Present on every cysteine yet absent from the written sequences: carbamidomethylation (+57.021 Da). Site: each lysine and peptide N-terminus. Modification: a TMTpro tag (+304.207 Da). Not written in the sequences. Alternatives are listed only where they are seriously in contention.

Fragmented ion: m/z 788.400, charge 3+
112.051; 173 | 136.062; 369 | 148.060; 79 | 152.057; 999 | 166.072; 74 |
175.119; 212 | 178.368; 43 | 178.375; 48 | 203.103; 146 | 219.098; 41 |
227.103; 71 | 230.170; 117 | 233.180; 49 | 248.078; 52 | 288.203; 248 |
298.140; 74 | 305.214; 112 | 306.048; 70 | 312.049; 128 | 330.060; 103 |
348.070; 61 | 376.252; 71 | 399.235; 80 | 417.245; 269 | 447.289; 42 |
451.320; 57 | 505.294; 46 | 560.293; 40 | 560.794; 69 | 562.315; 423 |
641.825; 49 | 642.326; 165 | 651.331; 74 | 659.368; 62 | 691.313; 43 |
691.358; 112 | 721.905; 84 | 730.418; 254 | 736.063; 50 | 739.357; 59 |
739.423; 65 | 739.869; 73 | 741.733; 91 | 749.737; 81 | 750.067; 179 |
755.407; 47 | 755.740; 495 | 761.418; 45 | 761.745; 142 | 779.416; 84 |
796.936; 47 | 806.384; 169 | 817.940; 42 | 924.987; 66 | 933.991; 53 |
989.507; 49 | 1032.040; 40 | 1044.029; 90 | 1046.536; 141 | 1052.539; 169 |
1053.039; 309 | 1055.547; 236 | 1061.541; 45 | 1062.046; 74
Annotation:
* 175.119 = y1 +R
* 288.203 = y2 +L
* 417.245 = y3 +E
* 376.252 = b1 +A
* 505.294 = b2 +E
* 691.358 = b4 +AD
* 806.384 = b5 +D
* 399.235 = y3-H2O
* 730.418 = y10-H3PO4²⁺
* 817.940 = b10-H3PO4²⁺
* 924.987 = b12-H3PO4²⁺
* 989.507 = b13-H3PO4²⁺
* 755.740 = precursor-H3PO4³⁺
* 305.214 = intact tag
Match: AEADDGKRNS(ph)VDELR (high)
Chemical formula: C82[13C]14H162N25[15N]4O37P
Calculated mass: 2362.1775 Da
Matched intensity: 27%
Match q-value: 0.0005
Protein's organism: Mus musculus
Measured neutral mass: 2362.178 Da
Residues the ladder does not order: A3-D4, G6-D12

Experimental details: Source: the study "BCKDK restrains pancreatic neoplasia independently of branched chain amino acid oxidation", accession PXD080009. Sample from Mus musculus. Experimental condition: material: pancreas tissue; extract: phosphopeptide enrichment (Fe-NTA). Proteins were proteolysed with trypsin. Instrument used: Orbitrap Fusion Lumos. Fragmentation used: HCD.